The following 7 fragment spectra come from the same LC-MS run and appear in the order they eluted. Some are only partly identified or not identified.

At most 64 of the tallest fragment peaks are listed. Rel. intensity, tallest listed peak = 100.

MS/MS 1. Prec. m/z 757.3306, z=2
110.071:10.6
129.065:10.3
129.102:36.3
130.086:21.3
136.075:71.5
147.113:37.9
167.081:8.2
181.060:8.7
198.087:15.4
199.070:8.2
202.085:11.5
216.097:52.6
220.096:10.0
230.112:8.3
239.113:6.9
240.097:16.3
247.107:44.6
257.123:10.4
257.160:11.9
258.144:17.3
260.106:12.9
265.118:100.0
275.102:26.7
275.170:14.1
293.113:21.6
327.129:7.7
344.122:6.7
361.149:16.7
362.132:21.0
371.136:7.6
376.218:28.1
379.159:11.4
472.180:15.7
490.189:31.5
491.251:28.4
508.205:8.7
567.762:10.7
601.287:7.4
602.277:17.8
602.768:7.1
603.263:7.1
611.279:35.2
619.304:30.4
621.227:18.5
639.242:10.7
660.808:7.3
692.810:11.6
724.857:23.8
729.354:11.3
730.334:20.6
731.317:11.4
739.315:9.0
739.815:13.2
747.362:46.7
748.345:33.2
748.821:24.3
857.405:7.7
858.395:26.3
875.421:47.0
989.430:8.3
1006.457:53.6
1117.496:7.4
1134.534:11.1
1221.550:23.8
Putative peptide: EYSQMQQQN[+0.9840]TQK
Confidence in the match: high
Calculated mass: 1512.6515 Da
Peak annotations:
* 129.102 = y1-H2O
* 130.086 = y1-NH3
* 136.075 = immonium Y
* 147.113 = y1
* 198.087 = internal SQ-H2O
* 216.097 = internal SQ
* 230.112 = internal TQ
* 257.123 = internal QQ
* 257.160 = y2-H2O
* 258.144 = y2-NH3
* 260.106 = internal QM
* 265.118 = a2
* 275.102 = b2-H2O
* 275.170 = y2
* 293.113 = b2
* 361.149 = internal YSQ-H2O
* 362.132 = b3-H2O
* 376.218 = y3
* 379.159 = internal YSQ
* 490.189 = b4-H2O
* 508.205 = b4
* 567.762 = y9²⁺
* 601.287 = y5-H2O
* 602.277 = y5-NH3
* 602.768 = y10-NH3²⁺
* 611.279 = y10²⁺
* 619.304 = y5
* 621.227 = b5-H2O
* 639.242 = b5
* 692.810 = y11²⁺
* 729.354 = y6-H2O
* 730.334 = y6-NH3
* 747.362 = y6
* 748.821 = prec-NH3²⁺
* 857.405 = y7-H2O
* 858.395 = y7-NH3
* 875.421 = y7
* 989.430 = y8-NH3
* 1006.457 = y8
* 1117.496 = y9-NH3
* 1221.550 = y10

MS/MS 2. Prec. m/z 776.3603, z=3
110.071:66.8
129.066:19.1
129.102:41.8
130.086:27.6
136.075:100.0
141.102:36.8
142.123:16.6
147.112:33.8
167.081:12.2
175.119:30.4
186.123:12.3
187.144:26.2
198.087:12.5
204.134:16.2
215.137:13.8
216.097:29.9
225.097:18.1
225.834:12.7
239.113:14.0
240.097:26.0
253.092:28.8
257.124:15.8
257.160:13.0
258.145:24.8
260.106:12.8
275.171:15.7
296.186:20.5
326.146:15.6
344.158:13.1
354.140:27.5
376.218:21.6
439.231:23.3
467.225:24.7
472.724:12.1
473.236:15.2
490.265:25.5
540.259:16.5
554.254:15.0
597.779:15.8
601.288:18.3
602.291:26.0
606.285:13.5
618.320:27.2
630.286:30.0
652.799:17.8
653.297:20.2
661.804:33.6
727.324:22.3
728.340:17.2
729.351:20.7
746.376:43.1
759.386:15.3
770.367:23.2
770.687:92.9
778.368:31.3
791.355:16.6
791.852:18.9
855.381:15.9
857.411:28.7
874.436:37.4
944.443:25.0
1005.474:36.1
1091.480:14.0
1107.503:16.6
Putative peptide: ITDHYK[+57.0215]EYSQMQQQNTQK
Confidence in the match: low
Lower-ranked matches: ITDHYKE[+57.0215]YSQMQQQNTQK, very low
The fragments leave the site open.
Peak annotations (top candidate):
* 110.071 = immonium H
* 129.102 = y1-H2O
* 130.086 = y1-NH3
* 136.075 = immonium Y
* 147.112 = y1
* 187.144 = a2
* 198.087 = internal SQ-H2O
* 215.137 = b2
* 216.097 = internal SQ
* 225.097 = internal DH-CO
* 253.092 = internal DH
* 257.124 = internal QQ
* 257.160 = y2-H2O
* 258.145 = y2-NH3
* 260.106 = internal QM
* 275.171 = y2
* 326.146 = internal QNT-H2O
* 344.158 = internal QNT
* 354.140 = internal TDH
* 376.218 = y3
* 439.231 = a4
* 467.225 = b4
* 472.724 = b7²⁺
* 473.236 = y4-NH3
* 490.265 = y4
* 554.254 = b8²⁺
* 597.779 = b9²⁺
* 601.288 = y5-NH3
* 602.291 = a5
* 618.320 = y5
* 630.286 = b5
* 652.799 = b10-H2O²⁺
* 653.297 = b10-NH3²⁺
* 661.804 = b10²⁺
* 727.324 = b11²⁺
* 729.351 = y6-NH3
* 746.376 = y6
* 770.687 = prec-NH3³⁺
* 791.355 = b12²⁺
* 791.852 = b12²⁺ isotope
* 855.381 = b13²⁺
* 857.411 = y7-NH3
* 874.436 = y7
* 944.443 = b7
* 1005.474 = y8
* 1107.503 = b8

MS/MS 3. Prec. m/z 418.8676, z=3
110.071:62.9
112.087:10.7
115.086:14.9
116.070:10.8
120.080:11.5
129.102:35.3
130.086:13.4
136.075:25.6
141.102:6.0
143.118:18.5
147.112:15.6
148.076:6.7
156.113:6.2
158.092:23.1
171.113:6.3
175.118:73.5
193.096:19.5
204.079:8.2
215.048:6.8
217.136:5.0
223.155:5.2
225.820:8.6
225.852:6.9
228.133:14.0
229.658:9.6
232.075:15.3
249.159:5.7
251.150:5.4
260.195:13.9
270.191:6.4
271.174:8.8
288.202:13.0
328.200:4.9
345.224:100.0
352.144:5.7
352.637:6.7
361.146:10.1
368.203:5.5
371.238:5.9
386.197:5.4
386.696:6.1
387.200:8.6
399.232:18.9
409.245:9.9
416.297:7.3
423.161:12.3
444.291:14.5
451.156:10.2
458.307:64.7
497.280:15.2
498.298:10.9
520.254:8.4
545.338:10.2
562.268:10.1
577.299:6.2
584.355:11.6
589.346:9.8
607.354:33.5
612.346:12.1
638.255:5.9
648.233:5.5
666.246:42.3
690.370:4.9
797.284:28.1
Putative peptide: NTHDS[-18.0106]EMLGLR
Confidence in the match: low
Lower-ranked matches: NTHDSE[-18.0106]MLGLR, very low; NTHD[-18.0106]SEMLGLR, very low
The fragments leave the site open.
Peak annotations (top candidate):
* 110.071 = immonium H
* 112.087 = immonium R-NH3
* 143.118 = internal LG-CO
* 158.092 = y1-NH3
* 171.113 = internal LG
* 175.118 = y1
* 229.658 = y4²⁺
* 270.191 = y2-H2O
* 271.174 = y2-NH3
* 288.202 = y2
* 328.200 = y3-NH3
* 345.224 = y3
* 423.161 = internal THDS[-18.0106]
* 451.156 = b4-NH3
* 458.307 = y4
* 520.254 = y9²⁺
* 562.268 = y10-NH3²⁺
* 589.346 = y5
* 638.255 = a6
* 648.233 = b6-H2O
* 666.246 = b6
* 797.284 = b7

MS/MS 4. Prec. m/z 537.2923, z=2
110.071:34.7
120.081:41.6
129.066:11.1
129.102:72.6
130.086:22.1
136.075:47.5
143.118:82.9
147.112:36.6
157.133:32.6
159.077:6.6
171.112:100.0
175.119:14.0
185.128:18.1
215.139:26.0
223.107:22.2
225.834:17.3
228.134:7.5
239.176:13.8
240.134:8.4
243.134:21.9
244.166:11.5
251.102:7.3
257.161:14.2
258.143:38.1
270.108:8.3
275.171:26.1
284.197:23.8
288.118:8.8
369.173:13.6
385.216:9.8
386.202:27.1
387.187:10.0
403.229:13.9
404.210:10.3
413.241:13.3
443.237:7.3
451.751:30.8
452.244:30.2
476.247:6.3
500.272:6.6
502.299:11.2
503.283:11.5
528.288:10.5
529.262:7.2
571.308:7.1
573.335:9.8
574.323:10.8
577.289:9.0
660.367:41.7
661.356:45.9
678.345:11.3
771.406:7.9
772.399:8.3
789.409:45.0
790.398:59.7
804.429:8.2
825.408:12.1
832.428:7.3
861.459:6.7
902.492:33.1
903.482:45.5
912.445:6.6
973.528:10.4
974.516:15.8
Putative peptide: VAIESAVQ[+0.9840]QK
Confidence in the match: low
Lower-ranked matches: VAIESAVQQK with an M+1 precursor, very low
The extra dalton could be deamidation or an isotope peak.
Peak annotations (top candidate):
* 129.102 = y1-H2O
* 130.086 = y1-NH3
* 143.118 = a2
* 147.112 = y1
* 157.133 = internal AI-CO
* 159.077 = internal SA
* 171.112 = b2
* 185.128 = internal AI
* 215.139 = internal IE-CO
* 243.134 = internal IE
* 257.161 = y2-H2O
* 258.143 = y2-NH3
* 270.108 = internal ESA-H2O
* 275.171 = y2
* 284.197 = b3
* 288.118 = internal ESA
* 386.202 = y3-H2O
* 387.187 = y3-NH3
* 404.210 = y3
* 413.241 = b4
* 443.237 = y8-H2O²⁺
* 452.244 = y8²⁺
* 500.272 = b5
* 503.283 = y4
* 528.288 = prec-H2O²⁺
* 571.308 = b6
* 574.323 = y5
* 661.356 = y6
* 772.399 = y7-H2O
* 790.398 = y7
* 903.482 = y8
* 974.516 = y9

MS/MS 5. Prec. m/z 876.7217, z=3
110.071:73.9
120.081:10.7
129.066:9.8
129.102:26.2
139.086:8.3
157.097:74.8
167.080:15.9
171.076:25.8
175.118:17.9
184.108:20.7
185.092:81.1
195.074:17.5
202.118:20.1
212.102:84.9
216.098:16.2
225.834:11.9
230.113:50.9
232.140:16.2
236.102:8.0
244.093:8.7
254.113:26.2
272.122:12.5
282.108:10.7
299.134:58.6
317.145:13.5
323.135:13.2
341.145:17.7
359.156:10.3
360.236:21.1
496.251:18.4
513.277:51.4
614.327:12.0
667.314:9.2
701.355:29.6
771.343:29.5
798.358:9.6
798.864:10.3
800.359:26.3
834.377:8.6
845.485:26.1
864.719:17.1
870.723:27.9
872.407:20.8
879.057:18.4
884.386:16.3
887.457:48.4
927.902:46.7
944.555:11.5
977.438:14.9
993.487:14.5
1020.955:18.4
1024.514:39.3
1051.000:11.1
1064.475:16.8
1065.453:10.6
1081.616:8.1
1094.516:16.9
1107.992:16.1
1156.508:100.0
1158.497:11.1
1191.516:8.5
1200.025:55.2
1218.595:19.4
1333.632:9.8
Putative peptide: [+57.0215]-ATSPSSSVSGDFDDGHHSVSTPGPSR
Confidence in the match: fairly high
Calculated mass: 2627.1484 Da
Peak annotations:
* 110.071 = immonium H
* 120.081 = immonium F
* 129.066 = b1
* 157.097 = internal SP-CO
* 167.080 = internal SP-H2O
* 175.118 = y1
* 185.092 = internal SP
* 202.118 = a2
* 212.102 = b2-H2O
* 230.113 = b2
* 254.113 = internal SPS-H2O
* 272.122 = internal SPS
* 299.134 = b3-H2O
* 317.145 = b3
* 359.156 = internal SPSS
* 496.251 = y5-NH3
* 513.277 = y5
* 614.327 = y6
* 667.314 = y13²⁺
* 701.355 = y7
* 771.343 = y23³⁺
* 798.358 = y15²⁺
* 798.864 = y15²⁺ isotope
* 870.723 = prec-H2O³⁺
* 884.386 = y17²⁺
* 887.457 = y9
* 927.902 = y18²⁺
* 977.438 = y19²⁺
* 1020.955 = y20²⁺
* 1024.514 = y10
* 1064.475 = y21²⁺
* 1107.992 = y22²⁺
* 1156.508 = y23²⁺
* 1191.516 = y24-NH3²⁺
* 1200.025 = y24²⁺
* 1218.595 = y12
* 1333.632 = y13

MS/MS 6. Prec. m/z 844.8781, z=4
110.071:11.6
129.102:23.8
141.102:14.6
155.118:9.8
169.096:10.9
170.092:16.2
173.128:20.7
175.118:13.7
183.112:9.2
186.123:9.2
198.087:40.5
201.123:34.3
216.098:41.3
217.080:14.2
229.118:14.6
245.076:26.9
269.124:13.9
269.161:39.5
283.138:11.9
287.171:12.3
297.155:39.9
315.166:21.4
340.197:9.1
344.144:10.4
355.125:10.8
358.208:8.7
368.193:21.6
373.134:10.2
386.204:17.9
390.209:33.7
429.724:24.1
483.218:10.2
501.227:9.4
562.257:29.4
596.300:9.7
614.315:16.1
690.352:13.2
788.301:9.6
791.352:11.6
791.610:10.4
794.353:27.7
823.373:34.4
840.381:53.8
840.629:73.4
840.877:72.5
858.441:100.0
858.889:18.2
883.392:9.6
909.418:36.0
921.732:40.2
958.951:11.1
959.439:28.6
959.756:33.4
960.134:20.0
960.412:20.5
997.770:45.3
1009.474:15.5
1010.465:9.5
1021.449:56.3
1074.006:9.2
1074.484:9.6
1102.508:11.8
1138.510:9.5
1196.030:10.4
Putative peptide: GGTVADLDEQDEETVTAGGK[+57.0215]EDEDPAKGDQSR
Confidence in the match: low
Lower-ranked matches: GGTVADLDEQDEETVTAGGKE[+57.0215]DEDPAKGDQSR, very low; GGTVADLDEQDEETVTAGGKED[+57.0215]EDPAKGDQSR, very low
The fragments leave the site open.
Peak annotations (top candidate):
* 141.102 = internal PA-CO
* 169.096 = internal PA
* 173.128 = internal TV-CO
* 175.118 = y1
* 183.112 = internal TV-H2O
* 186.123 = internal KG
* 198.087 = b3-H2O
* 201.123 = internal TV
* 216.098 = b3
* 217.080 = internal DE-CO
* 229.118 = internal DL
* 245.076 = internal DE
* 287.171 = a4
* 297.155 = b4-H2O
* 315.166 = b4
* 344.144 = internal DLD
* 355.125 = internal DEQ-H2O
* 358.208 = a5
* 368.193 = b5-H2O
* 373.134 = internal DEQ
* 386.204 = b5
* 390.209 = y3
* 429.724 = y8²⁺
* 483.218 = b6-H2O
* 501.227 = b6
* 562.257 = y5
* 596.300 = b7-H2O
* 614.315 = b7
* 690.352 = y6
* 823.373 = y15²⁺
* 840.381 = y23³⁺
* 840.629 = prec-NH3⁴⁺
* 840.877 = prec-NH3⁴⁺ isotope
* 858.441 = y8
* 858.889 = y16²⁺
* 883.392 = y24³⁺
* 909.418 = y17²⁺
* 921.732 = y25³⁺
* 958.951 = y18²⁺
* 997.770 = y27³⁺
* 1009.474 = y19²⁺
* 1021.449 = y28³⁺
* 1102.508 = y10
* 1138.510 = y21²⁺
* 1196.030 = y22²⁺

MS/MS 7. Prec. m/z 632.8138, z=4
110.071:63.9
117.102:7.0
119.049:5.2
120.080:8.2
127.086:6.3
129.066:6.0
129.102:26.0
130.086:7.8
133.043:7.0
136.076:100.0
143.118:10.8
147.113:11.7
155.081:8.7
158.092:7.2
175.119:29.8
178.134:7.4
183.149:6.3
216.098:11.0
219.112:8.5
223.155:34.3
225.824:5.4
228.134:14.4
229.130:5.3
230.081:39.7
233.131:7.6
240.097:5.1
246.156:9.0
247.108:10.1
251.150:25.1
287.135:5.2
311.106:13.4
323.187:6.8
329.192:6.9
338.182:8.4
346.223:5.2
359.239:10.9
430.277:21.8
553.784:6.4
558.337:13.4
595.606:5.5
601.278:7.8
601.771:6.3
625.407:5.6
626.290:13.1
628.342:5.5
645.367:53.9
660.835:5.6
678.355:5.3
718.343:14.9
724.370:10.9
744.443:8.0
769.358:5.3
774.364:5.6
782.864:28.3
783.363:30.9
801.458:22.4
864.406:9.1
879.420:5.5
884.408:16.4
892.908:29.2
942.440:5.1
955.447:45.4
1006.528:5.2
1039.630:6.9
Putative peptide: HIIENAK[+57.0215]QDVDDEYGVSQALAR
Confidence in the match: medium
Lower-ranked matches: HIIENAKQD[+57.0215]VDDEYGVSQALAR, very low
The fragments leave the site open.
Peak annotations (top candidate):
* 110.071 = immonium H
* 136.076 = immonium Y
* 158.092 = y1-NH3
* 175.119 = y1
* 216.098 = internal SQ
* 223.155 = a2
* 229.130 = y2-NH3
* 246.156 = y2
* 251.150 = b2
* 287.135 = internal SQA
* 323.187 = y6²⁺
* 346.223 = b3-H2O
* 359.239 = y3
* 430.277 = y4
* 553.784 = b9²⁺
* 558.337 = y5
* 595.606 = b15³⁺
* 628.342 = y6-NH3
* 645.367 = y6
* 660.835 = b11²⁺
* 678.355 = b6
* 718.343 = b12²⁺
* 744.443 = y7
* 769.358 = y14²⁺
* 782.864 = b13²⁺
* 783.363 = b13²⁺ isotope
* 801.458 = y8
* 892.908 = b15²⁺
* 942.440 = b16²⁺

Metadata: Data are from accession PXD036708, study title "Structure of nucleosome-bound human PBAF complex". This one is from Homo sapiens. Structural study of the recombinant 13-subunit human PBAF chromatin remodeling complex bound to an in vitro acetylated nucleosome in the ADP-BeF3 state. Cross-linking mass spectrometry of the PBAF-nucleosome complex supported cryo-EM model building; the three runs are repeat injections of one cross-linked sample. Sample details: strain: Expi293F; material: purified recombinant PBAF complex bound to acetylated nucleosome; treatment: DSS cross-linking with ADP-BeF3. Digestion of the proteins employed trypsin. The instrument was Q Exactive, and the fragmentation method was HCD.